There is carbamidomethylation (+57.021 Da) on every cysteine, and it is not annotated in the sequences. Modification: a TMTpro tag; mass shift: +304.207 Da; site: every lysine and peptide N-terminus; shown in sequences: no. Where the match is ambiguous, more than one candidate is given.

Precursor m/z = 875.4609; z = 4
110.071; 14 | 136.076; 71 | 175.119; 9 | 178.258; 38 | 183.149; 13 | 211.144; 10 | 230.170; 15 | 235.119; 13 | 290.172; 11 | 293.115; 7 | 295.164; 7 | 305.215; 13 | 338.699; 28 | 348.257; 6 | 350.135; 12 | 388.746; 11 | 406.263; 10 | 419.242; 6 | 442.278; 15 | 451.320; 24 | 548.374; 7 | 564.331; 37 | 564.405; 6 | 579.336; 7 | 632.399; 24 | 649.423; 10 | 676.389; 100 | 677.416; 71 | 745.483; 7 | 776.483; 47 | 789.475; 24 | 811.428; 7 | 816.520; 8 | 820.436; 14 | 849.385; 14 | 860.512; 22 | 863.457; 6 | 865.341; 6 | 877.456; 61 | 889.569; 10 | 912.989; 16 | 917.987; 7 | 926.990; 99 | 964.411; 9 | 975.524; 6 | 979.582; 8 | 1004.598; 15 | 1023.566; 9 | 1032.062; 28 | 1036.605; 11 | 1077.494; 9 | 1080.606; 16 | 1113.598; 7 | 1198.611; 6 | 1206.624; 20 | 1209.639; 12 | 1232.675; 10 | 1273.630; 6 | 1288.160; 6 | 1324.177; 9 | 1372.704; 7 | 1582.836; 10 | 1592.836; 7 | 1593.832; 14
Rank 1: TTGIVLDSGD[Dehydrated]GVTHNVPIYEGYALPHAIM[Oxidation]R
Conf.: 30%
Alternatives: TTGIVLDSGDGVT[Dehydrated]HNVPIYEGYALPHAIM[Oxidation]R, 25%; TTGIVLDS[Dehydrated]GDGVTHNVPIYEGYALPHAIM[Oxidation]R, 15%; TTGIVLDS[Dehydrated]GDGVTHNVPIYEGYALPH[Oxidation]AIMR, 5%
Too few site-determining ions to place the modification firmly.
Fragment matches, assuming the first:
676.39  y6-CH4SO
926.99  b16(2+)
677.42  b4
136.08  imm(Y)
877.46  b15(2+)
776.48  b5
564.33  b3
1032.06  b18(2+)
789.48  y7-CH4SO
860.51  y8-CH4SO
1206.62  b21(2+)
442.28  y4-CH4SO
1004.60  b7
110.07  imm(H)
820.44  b14(2+)
235.12  int PH
305.22  tag ion
183.15  int PI-CO
1209.64  y11-CH4SO
350.14  int YEG
889.57  b6
211.14  int PI
406.26  b1
649.42  a4
1582.84  y14-CH4SO
175.12  y1
917.99  b16-H2O(2+)
1372.70  y12-CH4SO
811.43  b14-H2O(2+)
579.34  y5-CH4SO
1113.60  b19(2+)
293.12  int YE
1288.16  b22(2+)
1273.63  y11
975.52  b17(2+)
419.24  int ALPH

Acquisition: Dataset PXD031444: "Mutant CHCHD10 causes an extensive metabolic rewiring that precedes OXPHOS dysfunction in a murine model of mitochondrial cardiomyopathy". The sample comes from Mus musculus. Experimental condition: material: heart. Digestion of the proteins employed trypsin. The peptide ions were fragmented by HCD; the mass spectrometer was Orbitrap Fusion Lumos.